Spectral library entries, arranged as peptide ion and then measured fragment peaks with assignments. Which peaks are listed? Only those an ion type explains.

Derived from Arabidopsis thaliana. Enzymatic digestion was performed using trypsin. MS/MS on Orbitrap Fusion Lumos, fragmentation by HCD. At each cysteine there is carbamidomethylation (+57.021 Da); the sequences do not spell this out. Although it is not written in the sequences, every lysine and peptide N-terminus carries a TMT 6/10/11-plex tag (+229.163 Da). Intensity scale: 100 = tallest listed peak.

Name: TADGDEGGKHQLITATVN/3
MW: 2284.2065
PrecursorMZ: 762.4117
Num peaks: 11
133.0610 30 y1+
230.1705 71 whole tag
517.2825 43 b3+
645.3411 72 b9++
689.3300 70 b5+
713.8705 100 b10++
777.8997 88 b11++
818.3718 30 b6+
834.4422 67 b12++
890.9835 40 b13++
1018.5446 22 b16-H2O++
Confidence in the match: very strong, 99%